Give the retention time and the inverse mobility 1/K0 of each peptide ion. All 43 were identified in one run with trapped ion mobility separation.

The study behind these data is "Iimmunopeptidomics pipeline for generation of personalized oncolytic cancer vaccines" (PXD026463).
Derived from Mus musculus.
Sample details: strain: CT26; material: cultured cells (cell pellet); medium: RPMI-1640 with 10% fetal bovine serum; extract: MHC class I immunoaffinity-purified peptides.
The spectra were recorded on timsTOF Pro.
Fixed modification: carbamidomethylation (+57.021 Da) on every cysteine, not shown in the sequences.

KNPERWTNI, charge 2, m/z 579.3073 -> 1/K0 0.915, RT 12.0 min
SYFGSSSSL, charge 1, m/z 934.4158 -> 1/K0 0.898, RT 19.8 min
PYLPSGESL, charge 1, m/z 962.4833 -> 1/K0 1.136, RT 21.5 min
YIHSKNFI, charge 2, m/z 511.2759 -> 1/K0 0.880, RT 12.2 min
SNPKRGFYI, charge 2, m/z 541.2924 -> 1/K0 0.916, RT 12.5 min
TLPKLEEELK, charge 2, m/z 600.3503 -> 1/K0 0.979, RT 16.1 min
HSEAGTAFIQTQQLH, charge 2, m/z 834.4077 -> 1/K0 1.090, RT 15.2 min
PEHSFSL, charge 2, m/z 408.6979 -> 1/K0 0.783, RT 15.9 min
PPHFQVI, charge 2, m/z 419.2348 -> 1/K0 0.802, RT 20.9 min
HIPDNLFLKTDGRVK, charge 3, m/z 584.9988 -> 1/K0 0.887, RT 16.8 min
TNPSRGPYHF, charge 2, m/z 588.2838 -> 1/K0 0.926, RT 11.3 min
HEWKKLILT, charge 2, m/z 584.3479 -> 1/K0 0.958, RT 17.3 min
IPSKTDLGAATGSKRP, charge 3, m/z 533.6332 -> 1/K0 0.889, RT 14.1 min
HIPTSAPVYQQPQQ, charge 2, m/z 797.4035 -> 1/K0 1.063, RT 14.6 min
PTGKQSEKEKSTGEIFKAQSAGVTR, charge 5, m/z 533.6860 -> 1/K0 0.937, RT 10.5 min
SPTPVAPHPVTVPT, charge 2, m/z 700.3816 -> 1/K0 1.029, RT 16.9 min
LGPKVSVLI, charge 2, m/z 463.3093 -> 1/K0 0.840, RT 22.1 min
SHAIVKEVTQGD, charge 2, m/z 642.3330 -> 1/K0 0.946, RT 10.6 min
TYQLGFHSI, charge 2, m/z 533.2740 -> 1/K0 0.864, RT 20.4 min
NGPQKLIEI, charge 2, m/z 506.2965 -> 1/K0 0.834, RT 19.6 min
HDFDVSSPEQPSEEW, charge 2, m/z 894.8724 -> 1/K0 1.090, RT 20.6 min
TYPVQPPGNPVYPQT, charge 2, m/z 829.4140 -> 1/K0 1.075, RT 21.2 min
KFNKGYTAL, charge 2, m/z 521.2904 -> 1/K0 0.891, RT 11.1 min
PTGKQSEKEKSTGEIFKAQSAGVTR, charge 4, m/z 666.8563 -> 1/K0 0.991, RT 10.5 min
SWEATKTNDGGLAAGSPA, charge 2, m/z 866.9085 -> 1/K0 1.080, RT 15.8 min
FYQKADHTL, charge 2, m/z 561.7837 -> 1/K0 0.911, RT 10.7 min
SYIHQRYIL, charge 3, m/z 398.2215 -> 1/K0 0.768, RT 16.2 min
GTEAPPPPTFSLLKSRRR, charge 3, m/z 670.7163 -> 1/K0 0.908, RT 14.7 min
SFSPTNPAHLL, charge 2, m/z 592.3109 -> 1/K0 0.911, RT 21.1 min
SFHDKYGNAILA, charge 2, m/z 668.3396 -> 1/K0 0.981, RT 15.4 min
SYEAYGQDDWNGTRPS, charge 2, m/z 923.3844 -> 1/K0 1.124, RT 16.2 min
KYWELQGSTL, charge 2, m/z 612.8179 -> 1/K0 0.947, RT 20.8 min
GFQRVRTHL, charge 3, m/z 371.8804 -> 1/K0 0.722, RT 10.0 min
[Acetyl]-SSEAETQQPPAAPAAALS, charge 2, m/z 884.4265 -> 1/K0 1.140, RT 22.5 min
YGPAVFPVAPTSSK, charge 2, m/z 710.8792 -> 1/K0 0.995, RT 20.2 min
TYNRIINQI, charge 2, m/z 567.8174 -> 1/K0 0.897, RT 17.4 min
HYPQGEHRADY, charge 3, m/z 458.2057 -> 1/K0 0.788, RT 3.3 min
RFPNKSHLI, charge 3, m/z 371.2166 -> 1/K0 0.755, RT 10.7 min
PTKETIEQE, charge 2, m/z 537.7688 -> 1/K0 0.872, RT 13.7 min
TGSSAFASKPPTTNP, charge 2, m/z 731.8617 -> 1/K0 1.033, RT 12.9 min
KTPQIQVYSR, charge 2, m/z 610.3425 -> 1/K0 0.951, RT 13.2 min
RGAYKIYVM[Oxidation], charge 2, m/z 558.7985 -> 1/K0 0.921, RT 11.9 min
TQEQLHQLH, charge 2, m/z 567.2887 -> 1/K0 0.928, RT 8.9 min